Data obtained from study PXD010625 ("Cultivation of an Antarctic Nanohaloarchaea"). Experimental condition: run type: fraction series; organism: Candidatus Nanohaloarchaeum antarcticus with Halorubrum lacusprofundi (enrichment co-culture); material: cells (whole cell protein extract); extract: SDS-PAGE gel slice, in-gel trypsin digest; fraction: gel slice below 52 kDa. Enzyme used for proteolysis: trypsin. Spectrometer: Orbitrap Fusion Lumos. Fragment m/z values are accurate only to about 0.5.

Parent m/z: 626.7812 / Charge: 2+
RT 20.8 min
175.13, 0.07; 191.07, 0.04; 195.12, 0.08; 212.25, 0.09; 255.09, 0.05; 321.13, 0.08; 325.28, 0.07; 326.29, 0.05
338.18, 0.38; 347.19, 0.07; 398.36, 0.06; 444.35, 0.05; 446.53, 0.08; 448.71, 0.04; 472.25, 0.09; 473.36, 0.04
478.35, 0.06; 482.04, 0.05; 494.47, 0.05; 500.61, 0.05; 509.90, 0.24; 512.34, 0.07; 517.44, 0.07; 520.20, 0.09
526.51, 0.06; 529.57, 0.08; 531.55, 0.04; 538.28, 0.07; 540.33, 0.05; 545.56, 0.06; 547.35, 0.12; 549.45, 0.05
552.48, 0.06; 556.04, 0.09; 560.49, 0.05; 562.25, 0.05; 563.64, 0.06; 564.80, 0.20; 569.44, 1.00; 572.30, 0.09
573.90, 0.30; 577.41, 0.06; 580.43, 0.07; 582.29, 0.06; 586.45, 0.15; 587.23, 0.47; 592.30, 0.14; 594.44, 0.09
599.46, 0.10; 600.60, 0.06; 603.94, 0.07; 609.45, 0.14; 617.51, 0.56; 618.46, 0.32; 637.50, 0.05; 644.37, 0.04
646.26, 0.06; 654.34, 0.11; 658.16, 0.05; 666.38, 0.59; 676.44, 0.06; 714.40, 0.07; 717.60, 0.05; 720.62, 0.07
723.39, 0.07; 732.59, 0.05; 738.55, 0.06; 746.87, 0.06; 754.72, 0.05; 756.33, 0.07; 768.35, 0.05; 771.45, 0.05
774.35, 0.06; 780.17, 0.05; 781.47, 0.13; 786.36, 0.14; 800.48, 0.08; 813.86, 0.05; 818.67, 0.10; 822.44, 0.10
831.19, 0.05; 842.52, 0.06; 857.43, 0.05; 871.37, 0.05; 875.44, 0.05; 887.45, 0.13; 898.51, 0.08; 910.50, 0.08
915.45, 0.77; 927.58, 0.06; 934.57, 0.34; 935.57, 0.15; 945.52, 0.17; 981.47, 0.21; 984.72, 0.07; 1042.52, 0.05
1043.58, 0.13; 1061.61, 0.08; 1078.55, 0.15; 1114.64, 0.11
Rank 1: DRAEDAGAEYR, 0.99
Backbone bonds with an ion: 9 of 10
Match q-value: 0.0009
Order taken from the database: A6-G7
Matched peaks:
175.13: y1
255.09: b2-NH3
325.28: b3-H2O
338.18: y2
444.35: a4
472.25: b4
538.28: y4
569.44: y10^2
577.41: y5-H2O
587.23: b5
617.51: precursor-H2O^2
666.38: y6
768.35: b8-H2O
781.47: y7
786.36: b8
887.45: a9
910.50: y8
915.45: b9
981.47: y9
1078.55: b10